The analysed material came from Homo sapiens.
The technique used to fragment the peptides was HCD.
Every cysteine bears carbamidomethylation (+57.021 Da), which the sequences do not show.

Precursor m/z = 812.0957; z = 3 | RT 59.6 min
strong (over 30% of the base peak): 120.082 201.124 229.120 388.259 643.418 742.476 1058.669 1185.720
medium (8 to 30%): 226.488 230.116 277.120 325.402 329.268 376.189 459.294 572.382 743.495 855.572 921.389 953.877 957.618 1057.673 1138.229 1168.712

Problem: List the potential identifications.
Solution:
#1 DLFENGNMTQVQTTLVALAGLAK 99%

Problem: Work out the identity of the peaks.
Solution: 120.08 = imm(F) | 201.12 = a2 | 229.12 = b2 | 230.12 = int TQ | 277.12 = int FE | 376.19 = b3 | 388.26 = y4 | 459.29 = y5 | 572.38 = y6 | 643.42 = y7 | 742.48 = y8 | 855.57 = y9 | 921.39 = b8 | 1057.67 = y11 | 1168.71 = y12-NH3 | 1185.72 = y12

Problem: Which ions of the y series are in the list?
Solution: y4, y5, y6, y7, y8, y9, y11 and y12.